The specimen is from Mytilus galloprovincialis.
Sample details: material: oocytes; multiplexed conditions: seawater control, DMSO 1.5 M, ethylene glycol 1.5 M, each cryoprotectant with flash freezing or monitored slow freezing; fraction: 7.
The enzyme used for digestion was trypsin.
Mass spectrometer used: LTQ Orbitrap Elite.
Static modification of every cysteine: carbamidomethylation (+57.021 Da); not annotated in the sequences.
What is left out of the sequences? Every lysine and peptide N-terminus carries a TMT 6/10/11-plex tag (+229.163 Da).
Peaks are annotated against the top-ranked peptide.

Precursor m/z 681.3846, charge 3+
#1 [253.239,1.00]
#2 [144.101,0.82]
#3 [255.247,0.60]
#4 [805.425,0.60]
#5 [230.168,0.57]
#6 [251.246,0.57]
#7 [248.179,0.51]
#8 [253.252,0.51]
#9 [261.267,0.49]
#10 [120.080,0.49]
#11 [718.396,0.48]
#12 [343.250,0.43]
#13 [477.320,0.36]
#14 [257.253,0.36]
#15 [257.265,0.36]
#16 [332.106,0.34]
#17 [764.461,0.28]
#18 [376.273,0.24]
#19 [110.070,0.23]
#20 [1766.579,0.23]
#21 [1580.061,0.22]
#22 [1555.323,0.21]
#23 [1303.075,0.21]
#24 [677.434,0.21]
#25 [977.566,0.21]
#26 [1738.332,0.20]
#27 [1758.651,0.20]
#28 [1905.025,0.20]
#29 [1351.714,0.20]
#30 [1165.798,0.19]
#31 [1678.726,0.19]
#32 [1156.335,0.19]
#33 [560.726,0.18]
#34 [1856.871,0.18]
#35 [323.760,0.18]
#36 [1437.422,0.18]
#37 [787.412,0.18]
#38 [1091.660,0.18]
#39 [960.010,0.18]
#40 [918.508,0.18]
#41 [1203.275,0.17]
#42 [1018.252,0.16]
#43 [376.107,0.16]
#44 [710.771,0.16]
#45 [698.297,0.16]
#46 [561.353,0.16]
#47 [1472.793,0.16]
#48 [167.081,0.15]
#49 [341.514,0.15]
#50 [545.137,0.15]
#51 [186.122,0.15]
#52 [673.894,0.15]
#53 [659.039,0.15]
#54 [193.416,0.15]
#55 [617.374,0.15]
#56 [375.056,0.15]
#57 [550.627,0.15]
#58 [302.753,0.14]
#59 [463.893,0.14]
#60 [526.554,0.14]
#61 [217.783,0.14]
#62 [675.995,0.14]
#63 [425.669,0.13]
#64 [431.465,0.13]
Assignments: 120.080 = imm(F) | 230.168 = intact tag | 343.250 = b1 | 376.273 = y1 | 477.320 = y2 | 677.434 = y4 | 718.396 = b4 | 764.461 = y5 | 787.412 = b5-H2O | 805.425 = b5 | 918.508 = b6 | 977.566 = y8
Proposed sequence: LPYN[+0.9840]SIFGGVSSLTK (prob. 98%)
PTMs: deamidation on N4
Chemical formula: C89[13C]8H154N18[15N]2O27
Calculated mass: 2041.1501 Da
Error: -8.9 ppm
Intensity explained: 25%
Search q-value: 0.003
Order taken from the database: P2-N4, G8-V10, S12-L13